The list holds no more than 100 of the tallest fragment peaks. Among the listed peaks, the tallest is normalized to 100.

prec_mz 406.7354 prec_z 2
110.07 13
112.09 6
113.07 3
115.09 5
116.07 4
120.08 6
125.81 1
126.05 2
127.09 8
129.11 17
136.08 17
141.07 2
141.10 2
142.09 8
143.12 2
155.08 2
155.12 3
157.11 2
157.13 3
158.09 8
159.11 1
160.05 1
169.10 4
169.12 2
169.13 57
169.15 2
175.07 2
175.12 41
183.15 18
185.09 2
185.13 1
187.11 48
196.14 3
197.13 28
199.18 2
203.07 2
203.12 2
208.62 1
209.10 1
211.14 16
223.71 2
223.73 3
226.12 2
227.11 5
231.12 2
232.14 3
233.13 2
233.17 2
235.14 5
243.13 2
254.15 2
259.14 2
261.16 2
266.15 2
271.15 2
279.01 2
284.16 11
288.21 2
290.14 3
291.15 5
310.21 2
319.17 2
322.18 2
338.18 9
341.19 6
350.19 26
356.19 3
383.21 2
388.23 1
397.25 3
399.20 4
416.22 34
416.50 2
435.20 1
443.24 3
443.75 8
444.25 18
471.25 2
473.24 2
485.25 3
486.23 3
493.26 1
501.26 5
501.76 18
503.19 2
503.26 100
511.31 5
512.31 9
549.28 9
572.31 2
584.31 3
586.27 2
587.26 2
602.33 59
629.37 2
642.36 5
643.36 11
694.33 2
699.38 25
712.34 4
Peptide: LPVSPSGR
How sure: 99%
Modifications: none; Formula: C35H61N11O11; Precursor error: +1.3 ppm; Share of listed intensity explained: 65%; Bond coverage: 7 of 7; Protein: Ankyrin-2 (ANK2, Q01484); Species: Homo sapiens; Measured neutral mass: 811.456 Da; Order not fixed by the main ion series: none
Ion assignments:
imm. R-NH3 112.09
y(1)-H2O 157.11
y(1)-NH3 158.09
int VS-CO 159.11
int VS-H2O 169.10
int PV-CO 169.13
y(1) 175.12
a(2) 183.15
int SP 185.09
int VS 187.11
int PV 197.13
y(4)^2 208.62
b(2) 211.14
y(2) 232.14
y(5)-H2O^2 243.13
int PVS-H2O 266.15
int PVS 284.16
b(3) 310.21
y(3) 319.17
y(7)-H2O^2 341.19
y(7)^2 350.19
b(4) 397.25
y(4)-NH3 399.20
y(4) 416.22
y(5)-H2O 485.25
y(5)-NH3 486.23
y(5) 503.26
y(6)-H2O 584.31
y(6) 602.33
y(7) 699.38

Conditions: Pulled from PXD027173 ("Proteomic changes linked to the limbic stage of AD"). Sample origin: Homo sapiens. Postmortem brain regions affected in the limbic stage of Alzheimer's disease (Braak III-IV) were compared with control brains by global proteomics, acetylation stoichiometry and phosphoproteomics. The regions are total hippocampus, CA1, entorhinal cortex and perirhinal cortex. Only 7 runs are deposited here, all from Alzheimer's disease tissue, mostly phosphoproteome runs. The digest was prepared with trypsin. Recorded with HCD fragmentation (instrument: Q Exactive HF).